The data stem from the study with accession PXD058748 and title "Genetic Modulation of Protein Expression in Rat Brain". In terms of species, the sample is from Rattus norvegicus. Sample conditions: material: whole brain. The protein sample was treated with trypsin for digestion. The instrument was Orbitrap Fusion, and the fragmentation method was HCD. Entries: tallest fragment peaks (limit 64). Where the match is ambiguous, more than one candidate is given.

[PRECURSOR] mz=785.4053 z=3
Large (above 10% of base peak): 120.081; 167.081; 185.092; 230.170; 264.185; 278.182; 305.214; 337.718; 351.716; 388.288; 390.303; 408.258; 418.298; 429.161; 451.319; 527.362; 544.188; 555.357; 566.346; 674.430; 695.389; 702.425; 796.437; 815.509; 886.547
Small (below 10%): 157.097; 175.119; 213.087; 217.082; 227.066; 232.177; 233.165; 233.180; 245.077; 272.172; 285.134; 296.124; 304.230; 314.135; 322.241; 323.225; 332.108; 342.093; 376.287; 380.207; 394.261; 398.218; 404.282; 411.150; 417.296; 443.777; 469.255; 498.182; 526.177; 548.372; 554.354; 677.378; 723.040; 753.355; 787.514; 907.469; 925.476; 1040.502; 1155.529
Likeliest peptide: (tmtpro)-LHFLAPSEDDETEDK(tmtpro)
Posterior probability: 0.99
PTMs: a TMTpro tag on the N-terminus and a TMTpro tag on K15; Elemental formula: C91[13C]14H162N20[15N]4O36; Theoretical neutral mass: 2353.1935 Da; Cleavages seen: 12 of 14; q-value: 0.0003; Protein match: Prolyl 3-hydroxylase OGFOD1 (Ogfod1, A0ABK0M6J4); Position in protein: 365-379; Species: Rattus norvegicus
Peak labels: y1 +K(tmtpro) (451.319), y2 +D (566.346), y3 +E (695.389), y4 +T (796.437), y5 +E (925.476), y6 +D (1040.502), y7 +D (1155.529), b1 +(tmtpro)-L (418.298), b2 +H (555.357), b2(2+) (278.182), b3 +F (702.425), b3(2+) (351.716), b4 +L (815.509), b4(2+) (408.258), b5 +A (886.547), b5(2+) (443.777), y3-H2O (677.378), y5-H2O (907.469), a1 (390.303), a2 (527.362), a3 (674.430), a4 (787.514), int(PS-CO) (157.097), int(PS-H2O) (167.081), int(PS) (185.092), int(SE) (217.082), int(ED-H2O) (227.066), int(ED) (245.077), int(HF) (285.134), int(PSE-H2O) (296.124), int(PSE) (314.135), int(SED) (332.108), int(HFL) (398.218), int(PSED) (429.161), int(HFLA) (469.255), int(PSEDD) (544.188), imm. F (120.081), tag ion (305.214)